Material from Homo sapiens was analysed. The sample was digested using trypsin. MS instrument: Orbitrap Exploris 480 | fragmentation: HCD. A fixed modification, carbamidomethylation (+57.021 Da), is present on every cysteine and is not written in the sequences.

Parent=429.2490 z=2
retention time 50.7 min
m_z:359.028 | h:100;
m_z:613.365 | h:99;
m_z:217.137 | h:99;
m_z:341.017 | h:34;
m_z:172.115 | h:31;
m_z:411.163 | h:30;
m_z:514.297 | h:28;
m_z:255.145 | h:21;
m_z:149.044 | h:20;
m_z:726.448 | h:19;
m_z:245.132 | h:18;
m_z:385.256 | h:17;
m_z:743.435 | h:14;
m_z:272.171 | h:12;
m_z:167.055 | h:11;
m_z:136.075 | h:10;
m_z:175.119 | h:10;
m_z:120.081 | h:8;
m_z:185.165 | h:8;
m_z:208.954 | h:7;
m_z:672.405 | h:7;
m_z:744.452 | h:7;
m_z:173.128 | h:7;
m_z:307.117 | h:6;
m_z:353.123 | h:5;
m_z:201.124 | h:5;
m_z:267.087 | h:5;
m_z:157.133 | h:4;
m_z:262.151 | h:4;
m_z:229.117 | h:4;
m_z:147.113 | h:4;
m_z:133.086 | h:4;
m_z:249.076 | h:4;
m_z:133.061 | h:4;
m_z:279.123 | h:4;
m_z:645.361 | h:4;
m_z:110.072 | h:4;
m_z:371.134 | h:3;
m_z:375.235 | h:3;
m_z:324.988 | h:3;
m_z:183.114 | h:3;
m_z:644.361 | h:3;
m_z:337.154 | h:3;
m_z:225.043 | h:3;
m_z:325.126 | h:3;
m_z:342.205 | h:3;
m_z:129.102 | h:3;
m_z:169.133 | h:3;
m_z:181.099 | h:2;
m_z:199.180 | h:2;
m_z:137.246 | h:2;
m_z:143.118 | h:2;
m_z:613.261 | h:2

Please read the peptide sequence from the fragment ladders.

The uncharged mass of the precursor at m/z 429.2490 (2+) is 856.483 Da.

Stepping through the y ions from the C-terminus, beginning from water plus a proton (19.018):
y1 175.119: +156.101 = R
y2 272.171: +97.052 = P
y3 385.256: +113.085 = L/I
y4 514.297: +129.041 = E
y5 613.365: +99.068 = V
y6 726.448: +113.083 = L/I
Going from the last y ion to the whole peptide (MH+): 131.04 = M

MIVEIPR matches; calculated mass 856.484 Da. Note that the steps do not separate L from I.

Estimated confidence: 0.99
Fragment matches:
175.119 → y1
201.124 → internal VE-CO
217.137 → a2
229.117 → internal VE
245.132 → b2
255.145 → y2-NH3
272.171 → y2
342.205 → internal IVE
385.256 → y3
514.297 → y4
613.365 → y5
726.448 → y6